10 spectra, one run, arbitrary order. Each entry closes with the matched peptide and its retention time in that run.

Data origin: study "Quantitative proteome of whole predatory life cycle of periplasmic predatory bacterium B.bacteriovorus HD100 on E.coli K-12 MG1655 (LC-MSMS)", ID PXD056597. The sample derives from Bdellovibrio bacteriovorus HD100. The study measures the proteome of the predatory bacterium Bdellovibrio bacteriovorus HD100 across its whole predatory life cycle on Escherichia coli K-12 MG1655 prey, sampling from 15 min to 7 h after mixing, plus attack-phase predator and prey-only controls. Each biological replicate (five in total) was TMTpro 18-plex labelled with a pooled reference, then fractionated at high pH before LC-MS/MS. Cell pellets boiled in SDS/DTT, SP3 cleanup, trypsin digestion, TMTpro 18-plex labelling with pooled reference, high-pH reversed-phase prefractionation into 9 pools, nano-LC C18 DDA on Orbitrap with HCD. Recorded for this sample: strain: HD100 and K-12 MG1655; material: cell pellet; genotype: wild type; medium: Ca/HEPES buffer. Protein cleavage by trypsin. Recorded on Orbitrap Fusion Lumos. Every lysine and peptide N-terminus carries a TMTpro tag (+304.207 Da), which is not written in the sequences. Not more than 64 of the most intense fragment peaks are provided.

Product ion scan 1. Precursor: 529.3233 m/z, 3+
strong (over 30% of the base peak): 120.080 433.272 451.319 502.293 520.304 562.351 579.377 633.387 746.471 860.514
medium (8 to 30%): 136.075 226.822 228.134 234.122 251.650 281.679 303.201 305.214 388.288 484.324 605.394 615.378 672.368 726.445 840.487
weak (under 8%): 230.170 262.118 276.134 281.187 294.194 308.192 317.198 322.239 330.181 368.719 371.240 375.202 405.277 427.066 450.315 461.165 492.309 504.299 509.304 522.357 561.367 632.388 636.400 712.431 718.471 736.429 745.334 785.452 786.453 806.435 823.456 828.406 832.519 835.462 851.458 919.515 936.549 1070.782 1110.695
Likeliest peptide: QSILNFQK - high
Fragment assignments: 120.08: imm F, 228.13: LN internal, 234.12: NF-CO internal, 262.12: NF internal, 276.13: FQ internal, 281.68: y2-NH3^2, 305.21: cleaved tag, 375.20: LNF internal, 405.28: a1, 433.27: b1, 451.32: y1, 492.31: a2, 502.29: b2-H2O, 520.30: b2, 561.37: y2-H2O, 562.35: y2-NH3, 579.38: y2, 605.39: a3, 615.38: b3-H2O, 633.39: b3, 718.47: a4, 726.45: y3, 746.47: b4, 823.46: y4-NH3, 832.52: a5, 840.49: y4, 860.51: b5, 936.55: y5-NH3
Recorded at 70.1 min

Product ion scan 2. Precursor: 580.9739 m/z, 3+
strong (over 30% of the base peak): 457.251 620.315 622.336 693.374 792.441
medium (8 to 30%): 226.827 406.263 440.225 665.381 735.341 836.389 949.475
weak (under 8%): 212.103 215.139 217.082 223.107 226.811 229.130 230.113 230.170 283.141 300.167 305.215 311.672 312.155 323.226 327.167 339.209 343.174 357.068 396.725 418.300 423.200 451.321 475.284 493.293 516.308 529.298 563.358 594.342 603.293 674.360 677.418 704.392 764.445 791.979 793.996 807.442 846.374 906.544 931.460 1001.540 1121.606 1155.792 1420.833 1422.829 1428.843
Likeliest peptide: TSEAVLTDYPNAR - high
Fragment assignments: 212.10: PN internal, 215.14: LT internal, 217.08: SE internal, 229.13: y4^2, 283.14: PNA internal, 305.22: cleaved tag, 343.17: y3-NH3, 406.26: b1, 440.23: y4-NH3, 457.25: y4, 475.28: b2-H2O, 493.29: b2, 594.34: a3, 603.29: y5-NH3, 620.32: y5, 622.34: b3, 665.38: a4, 693.37: b4, 735.34: y6, 764.45: a5, 792.44: b5, 836.39: y7, 931.46: y8-H2O, 949.48: y8, 1121.61: b8
Recorded at 53.5 min

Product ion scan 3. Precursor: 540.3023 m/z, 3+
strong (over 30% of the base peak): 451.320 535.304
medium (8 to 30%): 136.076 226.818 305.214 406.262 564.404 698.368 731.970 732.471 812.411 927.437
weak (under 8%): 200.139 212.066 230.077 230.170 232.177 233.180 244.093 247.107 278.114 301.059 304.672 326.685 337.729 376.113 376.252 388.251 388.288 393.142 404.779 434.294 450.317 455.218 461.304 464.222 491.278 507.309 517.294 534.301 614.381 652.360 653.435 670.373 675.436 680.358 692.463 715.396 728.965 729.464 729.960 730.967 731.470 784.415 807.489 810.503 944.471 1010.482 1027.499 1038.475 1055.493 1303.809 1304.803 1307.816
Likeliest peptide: TEYNDQIK - high
Fragment assignments: 136.08: imm Y, 230.08: ND internal, 244.09: DQ internal, 278.11: YN internal, 305.21: cleaved tag, 393.14: YND internal, 406.26: b1, 434.29: y1-NH3, 451.32: y1, 507.31: a2, 517.29: b2-H2O, 534.30: prec-H2O^3, 535.30: b2, 564.40: y2, 670.37: a3, 675.44: y3-NH3, 680.36: b3-H2O, 692.46: y3, 698.37: b3, 784.42: a4, 807.49: y4, 812.41: b4, 927.44: b5, 1027.50: a6, 1038.48: b6-NH3, 1055.49: b6
Recorded at 47.2 min

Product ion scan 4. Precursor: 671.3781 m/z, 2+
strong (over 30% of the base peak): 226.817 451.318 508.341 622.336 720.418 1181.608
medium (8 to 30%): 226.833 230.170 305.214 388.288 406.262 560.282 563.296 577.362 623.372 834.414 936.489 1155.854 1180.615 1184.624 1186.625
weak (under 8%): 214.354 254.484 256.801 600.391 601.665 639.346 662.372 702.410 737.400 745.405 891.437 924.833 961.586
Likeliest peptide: TTDPDGK - high
Fragment assignments: 305.21: cleaved tag, 406.26: b1, 451.32: y1, 508.34: y2, 622.34: b3, 623.37: y3, 662.37: prec-H2O^2, 702.41: y4-H2O, 720.42: y4, 834.41: b5, 891.44: b6, 936.49: y6
Recorded at 33.5 min

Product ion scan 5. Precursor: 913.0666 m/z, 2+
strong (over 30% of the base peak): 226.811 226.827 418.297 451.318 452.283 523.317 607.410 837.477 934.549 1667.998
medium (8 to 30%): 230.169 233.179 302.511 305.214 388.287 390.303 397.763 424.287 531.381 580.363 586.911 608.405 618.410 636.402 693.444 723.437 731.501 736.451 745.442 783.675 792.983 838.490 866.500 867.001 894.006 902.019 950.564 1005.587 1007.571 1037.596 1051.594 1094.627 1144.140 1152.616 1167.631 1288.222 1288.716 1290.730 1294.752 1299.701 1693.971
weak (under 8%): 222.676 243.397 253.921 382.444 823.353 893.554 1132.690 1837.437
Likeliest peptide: LISINSSLIEK - high
Fragment assignments: 305.21: cleaved tag, 390.30: a1, 418.30: b1, 451.32: y1, 531.38: b2, 580.36: y2, 618.41: b3, 693.44: y3, 731.50: b4, 893.55: y5, 1094.63: y7, 1132.69: b8, 1294.75: y9
Recorded at 83.1 min

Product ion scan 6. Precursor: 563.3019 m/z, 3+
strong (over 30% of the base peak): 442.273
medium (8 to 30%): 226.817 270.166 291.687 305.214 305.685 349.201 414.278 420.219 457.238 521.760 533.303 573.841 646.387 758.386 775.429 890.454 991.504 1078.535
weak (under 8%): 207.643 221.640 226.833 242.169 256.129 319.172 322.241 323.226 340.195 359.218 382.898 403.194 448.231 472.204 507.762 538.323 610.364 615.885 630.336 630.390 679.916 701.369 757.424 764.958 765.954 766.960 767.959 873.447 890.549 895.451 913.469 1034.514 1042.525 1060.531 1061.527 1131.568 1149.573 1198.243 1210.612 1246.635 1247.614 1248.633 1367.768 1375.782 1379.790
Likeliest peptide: HPASTDELITGSR - high
Fragment assignments: 221.64: b1^2, 256.13: PAS internal, 270.17: b2^2, 305.21: cleaved tag, 305.69: b3^2, 319.17: y3, 340.20: b4-H2O^2, 349.20: b4^2, 403.19: y4-NH3, 414.28: a1, 420.22: y4, 442.27: b1, 448.23: b6-H2O^2, 457.24: b6^2, 472.20: PASTD internal, 521.76: b7^2, 533.30: y5, 610.36: b3, 646.39: y6, 757.42: y7-H2O, 775.43: y7, 890.45: y8, 895.45: b6-H2O, 913.47: b6, 991.50: y9, 1060.53: y10-H2O, 1061.53: y10-H2O isotope, 1078.54: y10, 1131.57: y11-H2O, 1149.57: y11, 1246.64: y12
Recorded at 42.1 min

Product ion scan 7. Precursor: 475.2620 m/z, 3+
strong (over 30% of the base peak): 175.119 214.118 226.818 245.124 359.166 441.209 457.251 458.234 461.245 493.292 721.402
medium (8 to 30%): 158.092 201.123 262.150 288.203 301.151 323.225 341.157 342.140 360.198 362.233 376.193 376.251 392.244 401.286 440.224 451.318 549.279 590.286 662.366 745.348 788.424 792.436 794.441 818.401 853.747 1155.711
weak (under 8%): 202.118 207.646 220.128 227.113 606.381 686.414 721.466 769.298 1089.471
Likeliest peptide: STLDLETGQR - high
Fragment assignments: 158.09: y1-NH3, 175.12: y1, 360.20: y3, 392.24: b1, 461.25: y4, 493.29: b2, 590.29: y5, 606.38: b3, 721.40: b4, 818.40: y7
Recorded at 49.0 min

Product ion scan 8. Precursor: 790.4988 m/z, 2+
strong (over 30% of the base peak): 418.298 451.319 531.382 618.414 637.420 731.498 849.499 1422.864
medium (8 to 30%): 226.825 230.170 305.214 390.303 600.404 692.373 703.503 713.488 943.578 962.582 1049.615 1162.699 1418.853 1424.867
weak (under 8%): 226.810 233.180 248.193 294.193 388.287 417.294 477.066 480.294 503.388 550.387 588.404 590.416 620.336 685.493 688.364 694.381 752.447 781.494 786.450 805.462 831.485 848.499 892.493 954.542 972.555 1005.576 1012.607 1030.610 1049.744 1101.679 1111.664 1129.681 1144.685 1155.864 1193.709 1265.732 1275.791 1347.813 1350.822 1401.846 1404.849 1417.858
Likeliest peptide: LLSLPDSVK - high
Fragment assignments: 305.21: cleaved tag, 390.30: a1, 418.30: b1, 451.32: y1, 503.39: a2, 531.38: b2, 550.39: y2, 590.42: a3, 600.40: b3-H2O, 618.41: b3, 637.42: y3, 703.50: a4, 713.49: b4-H2O, 731.50: b4, 752.45: y4, 781.49: prec-H2O^2, 831.49: y5-H2O, 849.50: y5, 943.58: b6, 962.58: y6, 1012.61: b7-H2O, 1030.61: b7, 1049.62: y7, 1101.68: a8, 1111.66: b8-H2O, 1129.68: b8, 1144.69: y8-H2O, 1162.70: y8
Recorded at 81.2 min

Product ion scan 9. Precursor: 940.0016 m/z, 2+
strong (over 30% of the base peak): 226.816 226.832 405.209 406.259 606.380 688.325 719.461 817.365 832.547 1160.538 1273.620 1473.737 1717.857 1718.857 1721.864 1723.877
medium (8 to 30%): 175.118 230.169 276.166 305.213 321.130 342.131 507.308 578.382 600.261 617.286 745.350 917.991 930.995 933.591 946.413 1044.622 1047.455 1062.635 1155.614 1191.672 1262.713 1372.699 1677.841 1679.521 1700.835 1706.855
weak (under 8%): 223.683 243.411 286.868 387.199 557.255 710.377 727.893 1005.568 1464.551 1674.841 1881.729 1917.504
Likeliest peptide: TTVLLTEEAPDETR - high
Fragment assignments: 175.12: y1, 276.17: y2, 305.21: cleaved tag, 342.13: PDE internal, 387.20: y3-H2O, 405.21: y3, 406.26: b1, 507.31: b2, 578.38: a3, 600.26: y5-NH3, 606.38: b3, 617.29: y5, 688.33: y6, 719.46: b4, 817.37: y7, 832.55: b5, 931.00: prec-H2O^2, 933.59: b6, 946.41: y8, 1044.62: b7-H2O, 1047.46: y9, 1062.64: b7, 1160.54: y10, 1191.67: b8, 1262.71: b9, 1273.62: y11, 1372.70: y12, 1473.74: y13
Recorded at 61.5 min

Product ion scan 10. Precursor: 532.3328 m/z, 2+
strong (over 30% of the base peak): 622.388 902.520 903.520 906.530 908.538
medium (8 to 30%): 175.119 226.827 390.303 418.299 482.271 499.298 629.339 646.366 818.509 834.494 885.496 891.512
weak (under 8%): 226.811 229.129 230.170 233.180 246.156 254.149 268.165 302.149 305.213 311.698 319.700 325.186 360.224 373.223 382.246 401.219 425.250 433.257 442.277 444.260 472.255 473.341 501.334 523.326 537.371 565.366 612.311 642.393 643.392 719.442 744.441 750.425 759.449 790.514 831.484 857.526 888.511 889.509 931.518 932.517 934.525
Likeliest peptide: IFGPVAR - high
Fragment assignments: 175.12: y1, 229.13: y2-NH3, 246.16: y2, 254.15: GPV internal, 268.17: PVA internal, 302.15: FGP internal, 305.21: cleaved tag, 325.19: GPVA internal, 390.30: a1, 401.22: FGPV internal, 418.30: b1, 425.25: y4-NH3, 442.28: y4, 482.27: y5-NH3, 499.30: y5, 523.33: prec-H2O^2, 537.37: a2, 565.37: b2, 622.39: b3, 629.34: y6-NH3, 646.37: y6, 719.44: b4, 790.51: a5, 818.51: b5
Recorded at 63.7 min